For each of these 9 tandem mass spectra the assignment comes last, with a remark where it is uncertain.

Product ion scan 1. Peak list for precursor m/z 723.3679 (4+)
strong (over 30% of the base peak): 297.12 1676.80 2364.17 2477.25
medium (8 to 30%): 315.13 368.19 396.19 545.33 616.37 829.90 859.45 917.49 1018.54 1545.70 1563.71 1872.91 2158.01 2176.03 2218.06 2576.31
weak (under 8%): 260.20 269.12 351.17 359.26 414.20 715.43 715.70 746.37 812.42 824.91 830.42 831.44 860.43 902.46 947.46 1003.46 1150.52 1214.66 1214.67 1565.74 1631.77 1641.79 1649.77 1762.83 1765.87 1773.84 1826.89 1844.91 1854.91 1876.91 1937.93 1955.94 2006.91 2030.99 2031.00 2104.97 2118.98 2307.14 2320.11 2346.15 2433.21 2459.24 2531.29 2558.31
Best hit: EGQVIGYLHQLGTELPVTSDVAGEVLK and a calcium ion in place of two protons (+37.947 Da), position not fixed by the fragments
P(correct): 0.90
Marked peaks:
y2: 260.20
b3-H2O: 297.12
b3: 315.13
y3: 359.26
b4-H2O: 396.19
b4: 414.20
y5: 545.33
y6: 616.37
y7: 715.43
b15-H2O^2: 829.90
y24^3: 859.45
y9: 917.49
y18^2: 947.46
y10: 1018.54
y12: 1214.66
b14-H2O: 1545.70
b14: 1563.71
b15: 1676.80
y17: 1765.87
b16: 1773.84
a17: 1844.91
b17-H2O: 1854.91
b17: 1872.91
y18-NH3: 1876.91
b18-H2O: 1955.94
y19: 2031.00
b20-H2O: 2158.01
b20: 2176.03
y21: 2307.14
b22: 2346.15
y22: 2364.17
y23-H2O: 2459.24
y23: 2477.25
y24-H2O: 2558.31
y24: 2576.31

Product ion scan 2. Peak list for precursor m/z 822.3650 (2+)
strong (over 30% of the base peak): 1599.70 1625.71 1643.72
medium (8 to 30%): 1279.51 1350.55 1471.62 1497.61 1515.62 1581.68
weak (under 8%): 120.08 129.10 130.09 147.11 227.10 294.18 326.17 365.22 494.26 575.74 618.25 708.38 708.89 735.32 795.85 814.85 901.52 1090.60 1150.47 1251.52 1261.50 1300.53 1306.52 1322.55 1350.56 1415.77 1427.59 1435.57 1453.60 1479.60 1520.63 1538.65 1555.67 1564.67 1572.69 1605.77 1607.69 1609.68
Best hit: ATGPNGEALTAEEAFK + a calcium ion in place of two protons (+37.947 Da) (site open)
P(correct): 0.40
Marked peaks:
imm F: 120.08
y1-H2O: 129.10
y1-NH3: 130.09
y1: 147.11
y2: 294.18
y3: 365.22
y4: 494.26
b12: 1150.47
a13: 1251.52
b13-H2O: 1261.50
b13: 1279.51
y12-NH3: 1300.53
a14: 1322.55
b14: 1350.55
b15-H2O: 1479.60
b15: 1497.61
y15-NH3: 1555.67
y15: 1572.69
p: 1643.72

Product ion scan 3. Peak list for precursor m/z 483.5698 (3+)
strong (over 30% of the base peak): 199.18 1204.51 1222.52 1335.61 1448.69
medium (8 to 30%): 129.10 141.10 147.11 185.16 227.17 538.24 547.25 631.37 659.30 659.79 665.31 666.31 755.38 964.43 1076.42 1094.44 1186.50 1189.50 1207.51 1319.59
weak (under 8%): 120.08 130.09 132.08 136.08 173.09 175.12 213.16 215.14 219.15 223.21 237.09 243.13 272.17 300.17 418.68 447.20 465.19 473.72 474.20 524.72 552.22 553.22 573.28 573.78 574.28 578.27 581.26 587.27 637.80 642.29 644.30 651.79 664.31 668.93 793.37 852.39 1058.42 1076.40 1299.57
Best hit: IIEEAPAPNISEK + a calcium ion in place of two protons (+37.947 Da) (site open)
P(correct): 0.90
Marked peaks:
y1-H2O: 129.10
y1-NH3: 130.09
y1: 147.11
a2: 199.18
internal IE-CO: 215.14
b2: 227.17
internal IE: 243.13
y8^2: 447.20
y9-H2O^2: 473.72
y10-H2O^2: 538.24
y10^2: 547.25
y12-H2O^2: 659.30
y12-NH3^2: 659.79
y9: 964.43
y11-H2O: 1204.51
y11: 1222.52
y12: 1335.61
p: 1448.69

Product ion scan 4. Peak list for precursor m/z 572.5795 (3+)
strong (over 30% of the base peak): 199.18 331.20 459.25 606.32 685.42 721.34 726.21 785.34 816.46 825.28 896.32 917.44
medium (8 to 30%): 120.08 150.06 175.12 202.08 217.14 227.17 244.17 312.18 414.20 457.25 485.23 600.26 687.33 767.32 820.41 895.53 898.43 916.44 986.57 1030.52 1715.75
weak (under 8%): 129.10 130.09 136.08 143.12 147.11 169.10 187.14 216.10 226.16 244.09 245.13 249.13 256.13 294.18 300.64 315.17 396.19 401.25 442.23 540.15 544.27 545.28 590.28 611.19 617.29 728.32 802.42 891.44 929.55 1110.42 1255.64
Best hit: C(+39.99)SGDHADVAVDFFHR
P(correct): 0.70
Marked peaks:
imm F: 120.08
y1: 175.12
y2: 312.18
y3: 459.25
b5: 540.15
y9-H2O^2: 544.27
y4: 606.32
b6: 611.19
y5: 721.34
b7: 726.21
y6: 820.41
b8: 825.28
y7: 891.44
b9: 896.32
b11: 1110.42

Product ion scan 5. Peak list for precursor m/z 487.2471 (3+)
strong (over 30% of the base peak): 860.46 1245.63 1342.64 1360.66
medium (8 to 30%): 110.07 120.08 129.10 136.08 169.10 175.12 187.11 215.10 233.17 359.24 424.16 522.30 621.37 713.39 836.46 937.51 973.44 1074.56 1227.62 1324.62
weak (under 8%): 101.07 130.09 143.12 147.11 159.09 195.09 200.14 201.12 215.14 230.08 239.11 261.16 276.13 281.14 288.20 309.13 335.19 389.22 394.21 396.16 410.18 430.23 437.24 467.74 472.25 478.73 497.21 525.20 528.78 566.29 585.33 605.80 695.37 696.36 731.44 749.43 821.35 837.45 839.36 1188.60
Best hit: VN(+0.98)GGGHTSQVYAIR
P(correct): 0.95
Modifications: deamidation on N2
Intensity explained: 63%
Bonds covered: 13 of 13
Marked peaks:
imm Q: 101.07
imm H: 110.07
imm Y: 136.08
y1: 175.12
a2: 187.11
internal GH: 195.09
b2: 215.10
internal N(+0.98)GG: 230.08
internal HT: 239.11
y2: 288.20
internal GGGH: 309.13
y3: 359.24
y4: 522.30
y9-H2O^2: 528.78
y10^2: 566.29
y5: 621.37
y6: 749.43
b9-H2O: 821.35
y7: 836.46
b9: 839.36
y8: 937.51
y9: 1074.56
y11: 1188.60
y12-H2O: 1227.62
y12: 1245.63
y13-H2O: 1342.64
y13: 1360.66

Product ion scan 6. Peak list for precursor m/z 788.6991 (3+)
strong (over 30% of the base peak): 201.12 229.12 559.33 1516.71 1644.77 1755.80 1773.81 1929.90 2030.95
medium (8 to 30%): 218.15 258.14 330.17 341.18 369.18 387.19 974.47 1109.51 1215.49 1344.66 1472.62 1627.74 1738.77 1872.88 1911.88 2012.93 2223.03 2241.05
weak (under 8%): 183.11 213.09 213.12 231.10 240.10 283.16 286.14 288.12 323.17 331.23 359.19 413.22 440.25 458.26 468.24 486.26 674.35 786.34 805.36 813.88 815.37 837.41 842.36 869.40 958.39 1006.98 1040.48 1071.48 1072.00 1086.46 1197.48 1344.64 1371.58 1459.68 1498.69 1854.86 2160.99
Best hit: VETGVEQGDTVSM(+57.02)HYDPMIAK
P(correct): 0.65
Marked peaks:
a2: 201.12
y2: 218.15
b2: 229.12
internal TGV: 258.14
internal GVE: 286.14
internal ETG: 288.12
b3: 330.17
y3: 331.23
a4: 359.19
b4-H2O: 369.18
b4: 387.19
internal PMIA: 413.22
a5: 458.26
b5-H2O: 468.24
b5: 486.26
y5: 559.33
y6: 674.35
y7: 837.41
y8: 974.47

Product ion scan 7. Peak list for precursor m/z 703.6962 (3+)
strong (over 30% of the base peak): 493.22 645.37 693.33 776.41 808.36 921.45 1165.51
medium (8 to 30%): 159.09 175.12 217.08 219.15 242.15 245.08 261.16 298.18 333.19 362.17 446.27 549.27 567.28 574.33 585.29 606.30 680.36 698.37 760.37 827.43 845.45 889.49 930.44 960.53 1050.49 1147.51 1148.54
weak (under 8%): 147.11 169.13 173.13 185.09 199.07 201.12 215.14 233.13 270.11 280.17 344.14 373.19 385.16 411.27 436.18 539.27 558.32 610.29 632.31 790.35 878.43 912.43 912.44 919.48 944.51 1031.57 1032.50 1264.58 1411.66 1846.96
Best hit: IQEEITSEFAALMAQGTLR at M+1
P(correct): 0.99
Modifications: none
Intensity explained: 23%
Bonds covered: 10 of 18
Marked peaks:
y1: 175.12
b2: 242.15
y4: 446.27
y5: 574.33
y6: 645.37
y7: 776.41
y8: 889.49
b8-H2O: 912.43
b8: 930.44
y9: 960.53
y10: 1031.57
b10: 1148.54

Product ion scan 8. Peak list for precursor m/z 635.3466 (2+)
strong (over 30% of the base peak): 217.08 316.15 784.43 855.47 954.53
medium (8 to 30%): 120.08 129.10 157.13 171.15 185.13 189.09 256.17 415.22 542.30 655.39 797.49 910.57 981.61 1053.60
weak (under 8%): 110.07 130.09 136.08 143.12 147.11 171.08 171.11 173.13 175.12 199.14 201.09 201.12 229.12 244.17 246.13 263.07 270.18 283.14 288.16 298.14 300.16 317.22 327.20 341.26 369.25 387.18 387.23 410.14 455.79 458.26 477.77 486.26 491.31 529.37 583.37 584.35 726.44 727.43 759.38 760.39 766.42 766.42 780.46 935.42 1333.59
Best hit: SEVVAEIH(+15.99)TLR
P(correct): 0.70
Marked peaks:
imm H: 110.07
internal VA-CO: 143.12
internal VA: 171.11
internal VV-CO: 171.15
y1: 175.12
a2: 189.09
internal VV: 199.14
internal AE: 201.09
internal EV-CO: 201.12
b2: 217.08
internal EV: 229.12
internal VVA: 270.18
a3: 288.16
b3-H2O: 298.14
internal VAE: 300.16
b3: 316.15
b4: 415.22
a5: 458.26
y8^2: 477.77
b5: 486.26
y4: 542.30
y5: 655.39
y6-H2O: 766.42
y6: 784.43
y7: 855.47
y8: 954.53
y9: 1053.60

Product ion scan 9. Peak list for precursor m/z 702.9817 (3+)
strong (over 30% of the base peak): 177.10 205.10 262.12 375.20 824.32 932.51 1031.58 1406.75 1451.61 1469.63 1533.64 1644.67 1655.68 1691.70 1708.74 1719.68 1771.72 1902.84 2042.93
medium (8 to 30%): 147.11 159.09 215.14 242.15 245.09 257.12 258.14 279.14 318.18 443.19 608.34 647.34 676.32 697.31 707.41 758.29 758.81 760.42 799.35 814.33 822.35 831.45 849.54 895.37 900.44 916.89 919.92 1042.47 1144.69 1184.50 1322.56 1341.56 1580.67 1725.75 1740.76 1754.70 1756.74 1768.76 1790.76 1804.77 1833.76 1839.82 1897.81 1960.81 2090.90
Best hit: GFLQQPDFVNMM(+15.99)QEIQK plus a calcium ion in place of two protons (+37.947 Da), site not determined
P(correct): 0.15
Alternatives: GFLQQPDFVNM(+15.99)MQEIQK with a calcium ion in place of two protons (+37.947 Da) (unlocalised), 0.15
Marked peaks (first sequence):
y1: 147.11
a2: 177.10
b2: 205.10
y2-NH3: 258.14
b3: 318.18
p-NH3^3: 697.31
y12-NH3^2: 758.81
y13-H2O^2: 822.35
b7: 824.32
b10: 1184.50
y12-CH4SO: 1469.63
y12: 1533.64
y13-NH3: 1644.67
b14-CH4SO: 1655.68
b14: 1719.68
y14-CH4SO: 1725.75
b15-CH4SO: 1768.76
y15: 1902.84
b16: 1960.81

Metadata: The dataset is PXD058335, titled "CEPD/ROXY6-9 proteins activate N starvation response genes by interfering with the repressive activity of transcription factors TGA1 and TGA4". The sample was taken from Arabidopsis thaliana. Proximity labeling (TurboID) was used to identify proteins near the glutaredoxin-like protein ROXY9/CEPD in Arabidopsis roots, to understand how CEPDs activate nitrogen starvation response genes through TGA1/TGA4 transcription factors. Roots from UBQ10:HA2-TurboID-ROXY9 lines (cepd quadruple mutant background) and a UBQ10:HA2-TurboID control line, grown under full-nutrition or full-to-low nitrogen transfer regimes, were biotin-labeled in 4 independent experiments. The protease used was trypsin. Analysis was carried out on Q Exactive HF. Where isotope peaks gave a fragment's charge, it was converted to its singly charged m/z.